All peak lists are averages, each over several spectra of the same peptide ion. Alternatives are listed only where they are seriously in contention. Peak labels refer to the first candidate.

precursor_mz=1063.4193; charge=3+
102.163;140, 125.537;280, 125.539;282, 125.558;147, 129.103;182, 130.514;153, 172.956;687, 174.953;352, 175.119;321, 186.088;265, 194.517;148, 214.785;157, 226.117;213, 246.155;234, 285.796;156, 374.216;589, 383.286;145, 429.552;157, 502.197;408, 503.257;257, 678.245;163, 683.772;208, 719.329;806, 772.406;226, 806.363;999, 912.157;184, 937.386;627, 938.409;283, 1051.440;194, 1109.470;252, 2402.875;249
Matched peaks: {"175.119": "y1 +R", "246.155": "y2 +A", "374.216": "y3 +Q", "503.257": "y4 +E", "719.329": "y6 +SE", "806.363": "y7 +S", "937.386": "y8 +M", "1109.470": "y10 +GN[Deamidated]", "186.088": "b2 +NA", "502.197": "b5 +SND"}
Rank 1: NASNDGSEGMLGAGTGMDANGGN[Deamidated]GN[Deamidated]MSSEEQAR
Certainty: less likely, 30%
Competing matches: NASNDGSEGMLGAGTGMDAN[Deamidated]GGN[Deamidated]GNMSSEEQAR [less likely, 25%]; NASNDGSEGMLGAGTGMDAN[Deamidated]GGNGN[Deamidated]MSSEEQAR [less likely, 20%]

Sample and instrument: Organism: Escherichia coli. The data were collected using HCD fragmentation.